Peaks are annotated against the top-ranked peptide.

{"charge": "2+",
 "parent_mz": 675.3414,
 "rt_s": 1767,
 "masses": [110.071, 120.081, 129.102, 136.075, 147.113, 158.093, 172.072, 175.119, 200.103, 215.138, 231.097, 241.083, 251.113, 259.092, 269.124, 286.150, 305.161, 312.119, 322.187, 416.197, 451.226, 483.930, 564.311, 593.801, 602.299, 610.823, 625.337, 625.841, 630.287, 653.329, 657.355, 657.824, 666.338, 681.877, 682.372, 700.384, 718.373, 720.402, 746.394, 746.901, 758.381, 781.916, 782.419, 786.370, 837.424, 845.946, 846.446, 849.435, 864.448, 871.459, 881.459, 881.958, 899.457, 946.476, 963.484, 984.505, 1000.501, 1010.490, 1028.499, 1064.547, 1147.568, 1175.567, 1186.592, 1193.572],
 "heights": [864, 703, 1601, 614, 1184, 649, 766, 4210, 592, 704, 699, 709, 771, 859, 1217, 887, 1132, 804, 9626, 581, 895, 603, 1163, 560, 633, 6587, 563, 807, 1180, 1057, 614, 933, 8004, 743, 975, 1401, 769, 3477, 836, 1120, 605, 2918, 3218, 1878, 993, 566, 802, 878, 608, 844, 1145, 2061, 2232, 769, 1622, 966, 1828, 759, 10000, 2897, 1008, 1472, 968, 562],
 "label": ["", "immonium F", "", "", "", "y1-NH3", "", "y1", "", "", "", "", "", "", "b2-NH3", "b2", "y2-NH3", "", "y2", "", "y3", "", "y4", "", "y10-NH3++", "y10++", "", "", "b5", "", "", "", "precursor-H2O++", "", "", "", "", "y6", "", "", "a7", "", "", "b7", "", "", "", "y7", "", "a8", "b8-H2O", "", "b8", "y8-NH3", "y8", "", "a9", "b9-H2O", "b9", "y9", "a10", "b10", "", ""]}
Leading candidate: ERTNEGVIEFR, confident
PTMs: none
Elemental formula: C57H92N18O20
Calculated monoisotopic mass: 1348.6735 Da
Matched intensity: 66%
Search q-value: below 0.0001
Measured neutral mass: 1348.668 Da

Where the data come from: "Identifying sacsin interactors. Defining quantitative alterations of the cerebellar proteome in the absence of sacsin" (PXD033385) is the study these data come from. Organisms in this study: Homo sapiens and Mus musculus. Recorded for this sample: strain: C57BL/6; material: cerebellum; genotype: Sacs knockout; extract: whole tissue lysate (8 M urea); method: Orbitrap Exploris 480. Digestion: trypsin. Dissociation method: HCD.